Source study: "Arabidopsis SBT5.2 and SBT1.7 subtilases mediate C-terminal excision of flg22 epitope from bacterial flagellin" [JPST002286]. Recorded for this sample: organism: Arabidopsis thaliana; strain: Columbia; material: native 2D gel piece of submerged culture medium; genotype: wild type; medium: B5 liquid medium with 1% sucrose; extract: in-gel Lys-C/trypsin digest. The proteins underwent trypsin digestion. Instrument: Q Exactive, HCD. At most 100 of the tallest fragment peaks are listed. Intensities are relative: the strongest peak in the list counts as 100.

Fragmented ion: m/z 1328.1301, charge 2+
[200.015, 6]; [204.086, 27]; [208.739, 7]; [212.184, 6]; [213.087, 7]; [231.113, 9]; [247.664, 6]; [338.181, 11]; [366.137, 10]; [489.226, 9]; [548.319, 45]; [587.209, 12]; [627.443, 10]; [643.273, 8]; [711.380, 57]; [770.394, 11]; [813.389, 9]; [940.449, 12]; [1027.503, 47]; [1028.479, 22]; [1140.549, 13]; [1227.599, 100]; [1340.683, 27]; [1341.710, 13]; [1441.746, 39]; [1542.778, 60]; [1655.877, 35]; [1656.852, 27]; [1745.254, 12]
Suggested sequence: FTFGDGPDYLTTISLSNDYPIYR - 0.99
Chemical formula: C123H175N27O39 | Calculated monoisotopic mass: 2654.2540 Da | Error: -3.2 ppm | Cleavages seen: 10 of 22 | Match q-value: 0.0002 | Order taken from the database: F1-Y9, L15-S16, N17-D18, P20-I21, Y22-R23
Peak labels: 213.087 = int PD | 231.113 = b2-H2O | 338.181 = y2 | 548.319 = y4 | 711.380 = y5 | 940.449 = y7 | 1140.549 = y9 | 1227.599 = y10 | 1340.683 = y11 | 1441.746 = y12 | 1542.778 = y13 | 1655.877 = y14